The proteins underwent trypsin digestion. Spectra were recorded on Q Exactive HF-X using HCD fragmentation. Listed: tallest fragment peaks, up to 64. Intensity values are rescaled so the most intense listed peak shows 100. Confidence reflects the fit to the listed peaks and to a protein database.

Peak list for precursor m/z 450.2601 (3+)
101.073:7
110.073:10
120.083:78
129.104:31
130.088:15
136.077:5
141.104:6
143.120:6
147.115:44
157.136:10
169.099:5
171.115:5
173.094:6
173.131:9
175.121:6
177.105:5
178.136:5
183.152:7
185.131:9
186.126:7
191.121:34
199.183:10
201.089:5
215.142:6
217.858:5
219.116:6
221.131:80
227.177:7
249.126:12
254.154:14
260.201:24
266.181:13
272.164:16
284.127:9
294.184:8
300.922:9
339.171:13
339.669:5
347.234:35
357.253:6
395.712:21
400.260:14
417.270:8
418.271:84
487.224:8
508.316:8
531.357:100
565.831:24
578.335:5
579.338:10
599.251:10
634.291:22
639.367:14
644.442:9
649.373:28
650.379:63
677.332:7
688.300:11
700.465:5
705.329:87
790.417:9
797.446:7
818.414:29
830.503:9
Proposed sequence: AFDK(+57.02)DAIIASLK
Match confidence: 75%
Other contenders: AFDKD(+57.02)AIIASLK (10%); AFD(+57.02)KDAIIASLK (5%)
Labelled peaks (top candidate):
imm(F)	120.083
y1-H2O	129.104
y1-NH3	130.088
y1	147.115
internal AI-CO	157.136
internal AI	185.131
a2	191.121
internal II-CO	199.183
b2	219.116
internal II	227.177
internal IAS-H2O	254.154
y2	260.201
y5++	266.181
internal IAS	272.164
y3	347.234
y4-H2O	400.260
y4	418.271
internal DK(+57.02)DA	487.224
y9++	508.316
y5	531.357
y10++	565.831
b5	634.291
y11++	639.367
y6	644.442
a6	677.332
b6-NH3	688.300
b6	705.329
a7	790.417
b7	818.414
y8	830.503